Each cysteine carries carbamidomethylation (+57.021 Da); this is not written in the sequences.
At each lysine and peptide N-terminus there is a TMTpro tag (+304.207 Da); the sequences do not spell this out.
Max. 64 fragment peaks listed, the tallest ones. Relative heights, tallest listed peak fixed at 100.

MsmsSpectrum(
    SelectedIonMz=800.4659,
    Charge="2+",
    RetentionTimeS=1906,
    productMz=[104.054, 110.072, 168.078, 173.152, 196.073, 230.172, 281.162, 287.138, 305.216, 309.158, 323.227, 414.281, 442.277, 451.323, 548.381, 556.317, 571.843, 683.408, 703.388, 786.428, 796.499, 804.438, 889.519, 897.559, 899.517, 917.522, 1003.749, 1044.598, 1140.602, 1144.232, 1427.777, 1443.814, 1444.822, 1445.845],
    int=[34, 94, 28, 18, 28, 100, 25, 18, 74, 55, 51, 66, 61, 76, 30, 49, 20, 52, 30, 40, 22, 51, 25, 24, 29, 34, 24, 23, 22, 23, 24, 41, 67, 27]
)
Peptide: HNFTIMTK
Confidence: 0.99
Modified residues: only the fixed ones | Theoretical neutral mass: 1598.9100 Da | Stretches of unproven order: M6-T7
Annotated peaks:
* 451.323 = y1+
* 683.408 = y3+
* 796.499 = y4+
* 442.277 = b1+
* 556.317 = b2+
* 703.388 = b3+
* 804.438 = b4+
* 917.522 = b5+
* 786.428 = b4-H2O+
* 899.517 = b5-H2O+
* 414.281 = a1+
* 104.054 = imm. M
* 110.072 = imm. H
* 305.216 = cleaved tag

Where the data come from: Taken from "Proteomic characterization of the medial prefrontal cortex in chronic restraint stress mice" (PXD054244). Sample species: Mus musculus. Enzyme: trypsin. Tandem mass spectra were obtained on Orbitrap Fusion Lumos.